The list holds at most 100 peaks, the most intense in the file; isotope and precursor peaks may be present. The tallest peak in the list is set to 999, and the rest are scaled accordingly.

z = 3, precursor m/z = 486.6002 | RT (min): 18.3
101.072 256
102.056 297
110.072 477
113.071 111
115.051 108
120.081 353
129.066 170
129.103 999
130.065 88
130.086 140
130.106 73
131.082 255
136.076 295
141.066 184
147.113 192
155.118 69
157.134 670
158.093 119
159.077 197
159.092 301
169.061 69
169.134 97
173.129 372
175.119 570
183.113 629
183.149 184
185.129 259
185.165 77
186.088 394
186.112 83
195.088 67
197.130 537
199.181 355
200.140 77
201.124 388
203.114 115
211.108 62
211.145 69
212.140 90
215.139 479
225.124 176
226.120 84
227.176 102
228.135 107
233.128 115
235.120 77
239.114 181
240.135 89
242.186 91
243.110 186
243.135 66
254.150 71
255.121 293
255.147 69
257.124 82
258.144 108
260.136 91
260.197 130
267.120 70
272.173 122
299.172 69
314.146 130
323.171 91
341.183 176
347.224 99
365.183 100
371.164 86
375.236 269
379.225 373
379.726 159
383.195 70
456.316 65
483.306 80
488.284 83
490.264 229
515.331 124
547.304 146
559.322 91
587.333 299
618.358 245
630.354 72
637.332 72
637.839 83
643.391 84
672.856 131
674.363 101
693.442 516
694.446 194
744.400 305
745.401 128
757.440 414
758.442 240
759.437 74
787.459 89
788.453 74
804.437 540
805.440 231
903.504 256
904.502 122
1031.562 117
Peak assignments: y1 (175.119), y3 (375.236), y4 (490.264), y5 (618.358), y6 (804.437), y7 (903.504), y8 (1031.562), y11++ (637.332), y12++ (672.856), b2 (185.129), b4 (299.172), y1-NH3 (158.093), a2 (157.134), int(AGG) (186.088), int(GGQ) (243.110), int(GQQ) (314.146), Q immonium (101.072), W immonium (159.092), y11++ iso1 (637.839), y6 iso1 (805.440), y7 iso1 (904.502)
Best match: LAGGQQVWKDSLR
Confidence: 99%
Modifications: none | Theoretical neutral mass: 1456.7787 Da | Intensity explained: 27% | Backbone bonds with an ion: 10 of 12 | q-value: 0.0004 | From protein: Corrinoid adenosyltransferase (yvqK, A0A0K2GBC6) | Stretches of unproven order: S11-L12

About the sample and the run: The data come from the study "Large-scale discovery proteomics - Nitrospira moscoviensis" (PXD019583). The analysed material came from Nitrospira moscoviensis. Experimental condition: strain: M-1; genome: NZ_CP011801.1; material: cells; medium: NOB mineral salts medium with nitrite; setting: membrane bioreactor, steady state; extract: membrane protein fraction (DDM solubilised). The digestion used trypsin. The measurements were made on Q Exactive.